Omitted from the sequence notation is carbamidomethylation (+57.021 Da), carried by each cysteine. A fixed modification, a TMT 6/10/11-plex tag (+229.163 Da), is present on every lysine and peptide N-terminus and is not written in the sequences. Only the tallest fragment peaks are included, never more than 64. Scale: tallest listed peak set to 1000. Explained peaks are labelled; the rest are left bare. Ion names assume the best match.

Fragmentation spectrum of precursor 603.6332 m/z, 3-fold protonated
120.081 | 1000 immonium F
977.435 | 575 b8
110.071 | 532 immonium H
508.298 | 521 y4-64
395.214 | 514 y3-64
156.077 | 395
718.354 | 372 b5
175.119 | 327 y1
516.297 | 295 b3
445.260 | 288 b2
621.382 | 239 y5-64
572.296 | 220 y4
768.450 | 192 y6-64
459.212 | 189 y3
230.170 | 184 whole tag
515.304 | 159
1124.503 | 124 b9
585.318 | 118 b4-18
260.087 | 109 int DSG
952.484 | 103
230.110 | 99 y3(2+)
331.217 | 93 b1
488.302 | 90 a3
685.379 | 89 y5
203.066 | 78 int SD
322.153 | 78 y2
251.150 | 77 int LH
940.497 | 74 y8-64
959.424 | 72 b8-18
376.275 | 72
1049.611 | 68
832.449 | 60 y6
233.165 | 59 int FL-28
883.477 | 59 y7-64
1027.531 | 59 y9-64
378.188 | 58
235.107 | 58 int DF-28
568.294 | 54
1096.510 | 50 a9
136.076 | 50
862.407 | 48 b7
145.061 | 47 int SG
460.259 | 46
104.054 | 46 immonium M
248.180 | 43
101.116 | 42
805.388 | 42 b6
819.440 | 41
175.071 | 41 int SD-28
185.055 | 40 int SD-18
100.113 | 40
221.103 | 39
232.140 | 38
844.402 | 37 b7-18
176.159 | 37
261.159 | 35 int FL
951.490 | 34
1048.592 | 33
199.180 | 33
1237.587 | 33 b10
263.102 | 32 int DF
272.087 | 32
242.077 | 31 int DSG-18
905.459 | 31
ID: TNASDSGDFLLHM[Oxidation]R
Confidence in the match: 99%
Monoisotopic mass: 1807.8726 Da; Mass error: +2.9 ppm; Share of listed intensity explained: 83%; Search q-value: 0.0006; Taxon: Nematostella vectensis

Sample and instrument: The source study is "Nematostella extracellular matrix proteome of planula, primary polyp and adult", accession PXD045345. Sample organism: Nematostella vectensis. Conditions of this sample: material: decellularized mesoglea (extracellular matrix). The digest was prepared with trypsin. Run on Q Exactive.